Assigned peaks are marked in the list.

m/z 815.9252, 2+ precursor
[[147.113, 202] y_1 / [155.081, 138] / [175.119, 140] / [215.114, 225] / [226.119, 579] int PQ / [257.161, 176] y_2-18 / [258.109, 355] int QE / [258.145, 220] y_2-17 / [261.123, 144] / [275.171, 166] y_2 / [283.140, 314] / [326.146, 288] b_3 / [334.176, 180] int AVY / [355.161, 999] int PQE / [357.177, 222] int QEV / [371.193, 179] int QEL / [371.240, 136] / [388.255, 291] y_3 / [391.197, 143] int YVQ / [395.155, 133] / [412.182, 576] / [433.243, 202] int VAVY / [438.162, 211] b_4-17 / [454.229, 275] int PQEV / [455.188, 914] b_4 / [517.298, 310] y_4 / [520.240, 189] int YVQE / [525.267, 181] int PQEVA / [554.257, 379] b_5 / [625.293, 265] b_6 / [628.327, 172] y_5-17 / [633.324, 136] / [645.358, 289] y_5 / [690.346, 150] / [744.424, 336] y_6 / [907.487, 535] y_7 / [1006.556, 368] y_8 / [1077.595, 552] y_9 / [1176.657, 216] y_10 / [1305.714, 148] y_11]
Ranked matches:
#1 [Carbamyl]-GPQEVAVYVQELQK	99%
Molecular formula: C72H115N19O24; Precursor mass error: -0.2 ppm; Protein: Early endosome antigen 1 (EEA1, Q15075); Protein's organism: Homo sapiens; Stretches of unproven order: G1-Q3

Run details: This sample is of Homo sapiens origin. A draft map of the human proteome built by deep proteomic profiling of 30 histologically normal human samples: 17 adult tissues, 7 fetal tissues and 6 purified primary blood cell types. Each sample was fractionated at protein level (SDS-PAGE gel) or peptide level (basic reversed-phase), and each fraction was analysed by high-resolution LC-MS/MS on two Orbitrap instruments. The digesting enzyme was trypsin. Fragmentation type: HCD.